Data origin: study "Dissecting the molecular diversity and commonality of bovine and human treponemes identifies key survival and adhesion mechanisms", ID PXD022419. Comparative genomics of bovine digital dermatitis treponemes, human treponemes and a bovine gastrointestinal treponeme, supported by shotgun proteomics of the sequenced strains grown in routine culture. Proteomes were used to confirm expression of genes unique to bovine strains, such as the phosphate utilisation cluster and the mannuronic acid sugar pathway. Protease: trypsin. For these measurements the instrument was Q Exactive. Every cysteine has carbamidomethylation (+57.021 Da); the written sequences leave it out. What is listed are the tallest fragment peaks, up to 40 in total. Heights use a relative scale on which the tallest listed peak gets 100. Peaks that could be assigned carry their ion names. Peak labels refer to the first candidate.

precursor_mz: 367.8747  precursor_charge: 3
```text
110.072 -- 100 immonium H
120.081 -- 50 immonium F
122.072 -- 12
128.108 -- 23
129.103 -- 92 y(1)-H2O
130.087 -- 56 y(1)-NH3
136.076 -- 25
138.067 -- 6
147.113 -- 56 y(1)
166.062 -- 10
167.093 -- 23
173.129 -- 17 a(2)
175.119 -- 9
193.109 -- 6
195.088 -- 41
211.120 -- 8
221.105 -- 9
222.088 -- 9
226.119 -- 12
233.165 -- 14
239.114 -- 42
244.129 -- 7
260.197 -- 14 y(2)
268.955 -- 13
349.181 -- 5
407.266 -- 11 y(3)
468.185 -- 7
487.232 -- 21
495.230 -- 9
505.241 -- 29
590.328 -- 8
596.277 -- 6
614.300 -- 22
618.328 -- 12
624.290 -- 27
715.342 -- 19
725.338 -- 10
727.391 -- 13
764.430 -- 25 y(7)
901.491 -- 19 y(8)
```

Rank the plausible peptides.
#1 VTHGGDKFIK | high, 99%

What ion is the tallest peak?
m/z 110.072 is assigned as immonium H, that is, the immonium ion of histidine.

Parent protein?
Acetate kinase (ackA, A0AA87TG05, Treponema medium), residues 92 to 101.

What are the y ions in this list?
y1, y2, y3, y7 and y8.

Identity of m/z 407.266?
m/z 407.266 is assigned as y(3), that is, the last 3 residues (FIK), charge 1+.